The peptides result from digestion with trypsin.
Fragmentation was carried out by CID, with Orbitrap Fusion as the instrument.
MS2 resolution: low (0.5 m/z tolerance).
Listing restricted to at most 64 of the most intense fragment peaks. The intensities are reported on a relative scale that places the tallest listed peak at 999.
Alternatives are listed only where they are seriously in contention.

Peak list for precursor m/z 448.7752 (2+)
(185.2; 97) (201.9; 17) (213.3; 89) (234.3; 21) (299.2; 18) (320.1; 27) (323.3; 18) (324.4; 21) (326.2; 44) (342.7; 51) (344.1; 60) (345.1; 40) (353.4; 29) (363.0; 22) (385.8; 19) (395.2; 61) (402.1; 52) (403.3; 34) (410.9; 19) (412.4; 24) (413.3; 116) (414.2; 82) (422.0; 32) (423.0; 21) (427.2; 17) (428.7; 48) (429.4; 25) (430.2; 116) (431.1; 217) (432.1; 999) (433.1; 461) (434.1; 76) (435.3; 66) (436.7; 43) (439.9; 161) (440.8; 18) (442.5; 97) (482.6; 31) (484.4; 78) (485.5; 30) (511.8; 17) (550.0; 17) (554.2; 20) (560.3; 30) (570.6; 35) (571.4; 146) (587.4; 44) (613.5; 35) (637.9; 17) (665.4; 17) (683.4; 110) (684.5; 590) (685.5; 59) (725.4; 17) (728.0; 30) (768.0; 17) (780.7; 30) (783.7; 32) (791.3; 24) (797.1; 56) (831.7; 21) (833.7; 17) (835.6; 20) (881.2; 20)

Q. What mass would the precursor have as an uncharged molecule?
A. It is 895.536 Da, since (m/z − 1.00728) × 2 gives that value.

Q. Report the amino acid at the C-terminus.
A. R (arginine).

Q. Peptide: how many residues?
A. 8 residues in total.

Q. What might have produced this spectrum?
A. VLLSALDR[Label:13C(6)15N(4)] 99%

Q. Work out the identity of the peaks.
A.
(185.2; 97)[y(1) or a(2)] (201.9; 17)[none] (213.3; 89)[b(2)] (234.3; 21)[none] (299.2; 18)[none] (320.1; 27)[none] (323.3; 18)[none] (324.4; 21)[none] (326.2; 44)[b(3)] (342.7; 51)[none] (344.1; 60)[none] (345.1; 40)[none] (353.4; 29)[none] (363.0; 22)[none] (385.8; 19)[none] (395.2; 61)[none] (402.1; 52)[none] (403.3; 34)[none] (410.9; 19)[none] (412.4; 24)[none] (413.3; 116)[y(3) or b(4)] (414.2; 82)[none] (422.0; 32)[none] (423.0; 21)[none] (427.2; 17)[none] (428.7; 48)[none] (429.4; 25)[none] (430.2; 116)[none] (431.1; 217)[none] (432.1; 999)[none] (433.1; 461)[none] (434.1; 76)[none] (435.3; 66)[none] (436.7; 43)[none] (439.9; 161)[p-H2O 2+] (440.8; 18)[none] (442.5; 97)[none] (482.6; 31)[none] (484.4; 78)[none] (485.5; 30)[none] (511.8; 17)[none] (550.0; 17)[none] (554.2; 20)[none] (560.3; 30)[none] (570.6; 35)[none] (571.4; 146)[y(5)] (587.4; 44)[none] (613.5; 35)[none] (637.9; 17)[none] (665.4; 17)[none] (683.4; 110)[none] (684.5; 590)[y(6)] (685.5; 59)[y(6) 13C] (725.4; 17)[none] (728.0; 30)[none] (768.0; 17)[none] (780.7; 30)[none] (783.7; 32)[none] (791.3; 24)[none] (797.1; 56)[none] (831.7; 21)[none] (833.7; 17)[none] (835.6; 20)[none] (881.2; 20)[none]

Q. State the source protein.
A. C-1-tetrahydrofolate synthase, cytoplasmic (Mthfd1, Q922D8), residues 355 to 362.

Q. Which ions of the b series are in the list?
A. b2 and b3.